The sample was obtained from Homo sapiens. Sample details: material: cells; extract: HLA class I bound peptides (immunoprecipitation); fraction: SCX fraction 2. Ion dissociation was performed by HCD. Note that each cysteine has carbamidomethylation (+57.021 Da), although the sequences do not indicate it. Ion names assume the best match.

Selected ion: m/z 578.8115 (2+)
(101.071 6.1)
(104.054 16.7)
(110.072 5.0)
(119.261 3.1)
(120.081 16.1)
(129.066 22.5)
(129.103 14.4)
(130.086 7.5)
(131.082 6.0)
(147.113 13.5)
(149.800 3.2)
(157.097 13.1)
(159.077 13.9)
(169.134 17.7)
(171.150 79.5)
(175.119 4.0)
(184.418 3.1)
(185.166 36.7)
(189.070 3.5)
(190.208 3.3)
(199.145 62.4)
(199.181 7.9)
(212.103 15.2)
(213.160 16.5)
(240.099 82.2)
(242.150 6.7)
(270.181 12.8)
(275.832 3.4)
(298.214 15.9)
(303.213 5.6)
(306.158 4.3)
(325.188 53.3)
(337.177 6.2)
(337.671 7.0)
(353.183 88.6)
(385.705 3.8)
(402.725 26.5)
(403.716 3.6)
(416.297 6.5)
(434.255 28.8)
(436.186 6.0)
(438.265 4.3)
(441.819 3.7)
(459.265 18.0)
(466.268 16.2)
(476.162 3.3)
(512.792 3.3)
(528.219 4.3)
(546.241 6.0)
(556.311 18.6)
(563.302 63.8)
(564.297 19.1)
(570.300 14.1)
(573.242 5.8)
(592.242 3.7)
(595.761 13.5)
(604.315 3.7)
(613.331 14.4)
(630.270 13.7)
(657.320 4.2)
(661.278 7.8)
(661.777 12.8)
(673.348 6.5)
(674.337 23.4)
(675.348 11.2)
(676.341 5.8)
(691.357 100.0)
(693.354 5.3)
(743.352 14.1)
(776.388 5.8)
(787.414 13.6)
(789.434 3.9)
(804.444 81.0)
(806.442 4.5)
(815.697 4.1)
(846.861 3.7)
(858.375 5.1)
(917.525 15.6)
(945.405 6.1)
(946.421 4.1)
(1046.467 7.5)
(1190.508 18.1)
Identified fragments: 147.113 -> y1 | 303.213 -> y2 | 434.255 -> y3 | 563.302 -> y4 | 691.357 -> y5 | 804.444 -> y6 | 402.725 -> y6²⁺ | 917.525 -> y7 | 459.265 -> y7²⁺ | 240.099 -> b2 | 353.183 -> b3 | 466.268 -> b4 | 129.103 -> y1-H2O | 130.086 -> y1-NH3 | 673.348 -> y5-H2O | 674.337 -> y5-NH3 | 337.177 -> y5-H2O²⁺ | 337.671 -> y5-NH3²⁺ | 787.414 -> y6-NH3 | 212.103 -> a2 | 325.188 -> a3 | 570.300 -> prec-NH3²⁺ | 242.150 -> int(QI) | 101.071 -> imm(Q) | 104.054 -> imm(M)
Top hit: (pyro)-QQILQEMRK
Match confidence: 99%
Also possible: -
Modified residues: cyclisation to pyroglutamate on the N-terminus
Theoretical neutral mass: 1155.6070 Da
Share of listed intensity explained: 54%
Source protein: LIM domain only protein 7 (LMO7, Q8WWI1)
Measured neutral mass: 1155.608 Da
Stretches of unproven order: Q1-Q2